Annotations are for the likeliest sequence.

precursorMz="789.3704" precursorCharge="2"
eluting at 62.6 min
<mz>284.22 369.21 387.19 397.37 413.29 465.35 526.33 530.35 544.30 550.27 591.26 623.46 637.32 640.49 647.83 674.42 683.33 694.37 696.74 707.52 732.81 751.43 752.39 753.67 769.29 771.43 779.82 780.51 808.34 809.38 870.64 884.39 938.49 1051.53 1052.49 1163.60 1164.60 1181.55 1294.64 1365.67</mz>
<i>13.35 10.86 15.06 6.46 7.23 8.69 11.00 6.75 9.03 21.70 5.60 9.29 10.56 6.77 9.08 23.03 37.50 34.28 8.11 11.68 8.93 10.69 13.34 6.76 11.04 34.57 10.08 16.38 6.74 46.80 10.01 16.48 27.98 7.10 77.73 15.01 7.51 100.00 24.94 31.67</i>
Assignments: y3 +SDR(+10) (387.19), y4 +Y (550.27), y5 +S (637.32), y6 +G (694.37), y7 +D (809.38), y8 +E (938.49), y9 +N (1052.49), y10 +E (1181.55), y10^2+ (591.26), y11 +I (1294.64), y11^2+ (647.83), y12 +A (1365.67), y12^2+ (683.33), y13^2+ +V (732.81), b3 +LVA (284.22), b4 +I (397.37), b5 +E (526.33), b6 +N (640.49), b8 +ED (884.39), y3-H2O (369.21), y12-H2O^2+ (674.42), b6-NH3 (623.46), b7-H2O (751.43), b7-NH3 (752.39), a11 (1163.60), parent-H2O^2+ (780.51)
Assignment: LVAIENEDGSYSDR(+10) (0.99)
Modifications: a heavy SILAC label on R14; Formula: C59[13C]6H102N14[15N]4O27; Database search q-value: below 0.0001; Source protein: Nicotinate phosphoribosyltransferase (nadC, A0A0H3K9A0); Protein positions: 332-345; Organism: Staphylococcus aureus; Residues whose order the peaks leave open: S12-R14

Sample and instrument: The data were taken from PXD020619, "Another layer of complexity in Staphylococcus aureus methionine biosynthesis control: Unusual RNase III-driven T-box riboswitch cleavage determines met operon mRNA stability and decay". The sample originates from Staphylococcus aureus subsp. aureus str. Newman. Protease for the digest: trypsin. The fragments were produced by CID. Fragments were measured at unit resolution, so match them within 0.5 m/z.